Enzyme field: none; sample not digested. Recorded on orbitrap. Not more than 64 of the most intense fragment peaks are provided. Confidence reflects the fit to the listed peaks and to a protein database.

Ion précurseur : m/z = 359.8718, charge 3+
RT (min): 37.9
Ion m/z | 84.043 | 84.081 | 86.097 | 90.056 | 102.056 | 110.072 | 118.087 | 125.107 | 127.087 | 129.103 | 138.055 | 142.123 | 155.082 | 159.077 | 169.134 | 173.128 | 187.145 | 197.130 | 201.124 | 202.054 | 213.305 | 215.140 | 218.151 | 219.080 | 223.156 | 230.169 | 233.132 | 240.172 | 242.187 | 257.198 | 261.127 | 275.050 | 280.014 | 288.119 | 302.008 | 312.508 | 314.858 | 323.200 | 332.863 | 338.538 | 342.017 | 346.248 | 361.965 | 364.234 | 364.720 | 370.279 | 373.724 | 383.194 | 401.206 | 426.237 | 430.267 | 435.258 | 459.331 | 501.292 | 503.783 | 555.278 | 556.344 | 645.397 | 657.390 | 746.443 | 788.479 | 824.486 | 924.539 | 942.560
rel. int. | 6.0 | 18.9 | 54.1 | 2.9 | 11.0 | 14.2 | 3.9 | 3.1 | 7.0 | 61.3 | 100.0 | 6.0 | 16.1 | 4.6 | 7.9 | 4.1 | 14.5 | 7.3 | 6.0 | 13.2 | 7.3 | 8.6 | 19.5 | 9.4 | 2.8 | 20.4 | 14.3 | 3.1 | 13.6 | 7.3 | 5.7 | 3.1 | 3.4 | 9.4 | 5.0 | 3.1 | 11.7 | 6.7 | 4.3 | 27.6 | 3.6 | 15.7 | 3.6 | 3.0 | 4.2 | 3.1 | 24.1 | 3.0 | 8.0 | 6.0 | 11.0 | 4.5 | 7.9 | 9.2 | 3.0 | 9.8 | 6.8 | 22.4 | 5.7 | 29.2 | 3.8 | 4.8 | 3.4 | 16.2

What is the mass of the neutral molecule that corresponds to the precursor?
Neutral mass: 1076.594 Da; formula: (m/z − 1.00728) × 3.

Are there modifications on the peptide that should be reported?
Affirmative: oxidation on M2.

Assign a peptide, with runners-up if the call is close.
- AM[Oxidation]LTGELKKA | near certain, 99%

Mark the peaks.
86.097 imm. L/I
746.443 y7
338.538 prec-CH4SO+++
373.724 y7++
645.397 y6
230.169 y4++
218.151 y2
84.081 imm. K-NH3
942.560 y9-CH4SO
155.082 b2-CH4SO
346.248 y3
102.056 imm. E
430.267 y8++
555.278 b6-CH4SO
219.080 b2
288.119 int. TGE
401.206 int. LTGE
459.331 y4
323.200 y6++
426.237 b5-CH4SO
201.124 y2-NH3
364.720 y7-H2O++
370.279 int. LKK
503.783 y9++
90.056 y1

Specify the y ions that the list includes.
y1, y2, y3, y4, y6, y7, y8 and y9.

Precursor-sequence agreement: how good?
Error in ppm: +3.3 (calculated m/z 359.8706).

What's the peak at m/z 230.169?
The annotation at m/z 230.169 is y4++, which stands for the last 4 residues (LKKA), charge 2+.

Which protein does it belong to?
Tryptophan--tRNA ligase, cytoplasmic (WARS1, P23381), residues 424 to 433.